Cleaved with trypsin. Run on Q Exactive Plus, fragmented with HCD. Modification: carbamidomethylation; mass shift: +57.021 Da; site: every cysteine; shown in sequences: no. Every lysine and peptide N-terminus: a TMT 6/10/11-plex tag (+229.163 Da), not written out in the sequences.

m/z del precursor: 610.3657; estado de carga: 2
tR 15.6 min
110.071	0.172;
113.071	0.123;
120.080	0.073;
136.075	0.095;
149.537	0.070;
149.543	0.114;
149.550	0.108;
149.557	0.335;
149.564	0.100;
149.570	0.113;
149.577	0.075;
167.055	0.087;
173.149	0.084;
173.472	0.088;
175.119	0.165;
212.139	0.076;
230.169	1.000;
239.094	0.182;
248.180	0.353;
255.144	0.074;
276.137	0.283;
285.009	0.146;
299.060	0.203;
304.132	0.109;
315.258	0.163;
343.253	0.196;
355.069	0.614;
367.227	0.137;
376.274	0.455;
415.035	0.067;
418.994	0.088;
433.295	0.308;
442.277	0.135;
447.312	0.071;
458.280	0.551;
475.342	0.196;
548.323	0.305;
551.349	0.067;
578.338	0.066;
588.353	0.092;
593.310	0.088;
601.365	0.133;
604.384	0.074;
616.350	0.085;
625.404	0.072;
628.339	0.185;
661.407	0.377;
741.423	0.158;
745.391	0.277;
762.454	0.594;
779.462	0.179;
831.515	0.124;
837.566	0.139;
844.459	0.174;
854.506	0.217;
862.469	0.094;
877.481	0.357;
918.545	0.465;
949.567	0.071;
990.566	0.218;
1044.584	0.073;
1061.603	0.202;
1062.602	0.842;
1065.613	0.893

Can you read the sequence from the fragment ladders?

The precursor ion at m/z 610.3657 carries charge 2+, so its neutral mass is 1218.717 Da.

Reading the y ions from the C-terminus, with water plus a proton (19.018) as the start:
y1 376.274: +357.256 = K(+229.16)
y2 475.342: +99.068 = V
y3 604.384: +129.042 = E
y5 762.454: +158.070 = a gap (could be A + S, or G + T, in either order)
y6 877.481: +115.027 = D
Whole peptide (MH+) minus the last y ion: 342.24 = L/I with the terminal +229.16

The b series is read from the N-terminus and starts from a proton (1.007):
b1 343.253: +342.246 = L/I with the terminal +229.16
b2 458.280: +115.027 = D
b4 616.350: +158.070 = a gap (could be A + S, or G + T, in either order)
b5 745.391: +129.041 = E
b6 844.459: +99.068 = V
From the last b ion to the whole peptide (MH+ - H2O): 357.25 = K(+229.16)

From these steps alone: LD[158.070 Da]EVK. L stands for leucine or isoleucine, which have the same mass.

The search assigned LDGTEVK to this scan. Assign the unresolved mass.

158.070: GT, 158.069 by calculation
Total: 1218.723 Da calculated, 1218.717 Da from the precursor.

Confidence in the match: almost certain, 98%
Annotated peaks: 230.169 is tag ion | 762.454 is y5 | 458.280 is b2 | 376.274 is y1 | 877.481 is y6 | 745.391 is b5 | 343.253 is b1 | 475.342 is y2 | 844.459 is b6 | 315.258 is a1 | 601.365 is prec-H2O(2+) | 588.353 is a4 | 616.350 is b4 | 604.384 is y3